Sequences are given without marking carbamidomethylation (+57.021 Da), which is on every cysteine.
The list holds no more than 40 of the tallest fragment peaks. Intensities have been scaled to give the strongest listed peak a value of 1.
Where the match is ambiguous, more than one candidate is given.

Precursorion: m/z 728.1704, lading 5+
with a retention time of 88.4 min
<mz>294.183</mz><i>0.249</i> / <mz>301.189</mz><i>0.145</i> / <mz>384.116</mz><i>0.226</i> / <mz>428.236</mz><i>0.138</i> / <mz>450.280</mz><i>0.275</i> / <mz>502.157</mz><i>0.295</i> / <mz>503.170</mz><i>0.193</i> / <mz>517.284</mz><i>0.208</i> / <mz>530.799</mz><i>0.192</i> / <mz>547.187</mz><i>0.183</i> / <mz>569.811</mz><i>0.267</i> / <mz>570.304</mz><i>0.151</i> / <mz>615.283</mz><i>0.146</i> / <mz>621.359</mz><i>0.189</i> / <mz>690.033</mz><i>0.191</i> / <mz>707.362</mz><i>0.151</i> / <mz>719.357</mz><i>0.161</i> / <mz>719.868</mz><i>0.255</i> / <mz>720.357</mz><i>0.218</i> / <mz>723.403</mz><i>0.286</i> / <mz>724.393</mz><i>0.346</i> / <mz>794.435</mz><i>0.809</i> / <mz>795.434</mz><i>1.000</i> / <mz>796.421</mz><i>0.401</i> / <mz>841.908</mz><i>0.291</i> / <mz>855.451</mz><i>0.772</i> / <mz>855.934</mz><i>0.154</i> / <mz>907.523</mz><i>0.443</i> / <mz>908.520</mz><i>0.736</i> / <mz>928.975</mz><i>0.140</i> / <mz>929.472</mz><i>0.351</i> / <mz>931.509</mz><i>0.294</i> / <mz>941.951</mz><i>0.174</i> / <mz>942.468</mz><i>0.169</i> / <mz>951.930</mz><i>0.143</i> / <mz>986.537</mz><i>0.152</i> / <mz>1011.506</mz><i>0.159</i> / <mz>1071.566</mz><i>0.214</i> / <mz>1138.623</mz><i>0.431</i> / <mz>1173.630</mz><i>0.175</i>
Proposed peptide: LHLKEDPNLISVNNFEDCSLCPSVPIEHGFR - low
Neutral mass: 3635.816 Da
What each peak is: y7²⁺ = 428.236, b9²⁺ = 530.799, y10²⁺ = 569.811, b14²⁺ = 794.435, y7 = 855.451, b8-H2O = 929.472, y16²⁺ = 951.930, y10 = 1138.623

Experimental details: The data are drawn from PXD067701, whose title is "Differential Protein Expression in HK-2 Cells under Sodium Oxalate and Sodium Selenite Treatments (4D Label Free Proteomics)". Species sampled: Homo sapiens. Recorded for this sample: strain: HK-2; material: cells. The proteins had been digested by trypsin. Instrument = Q Exactive; fragmentation = HCD.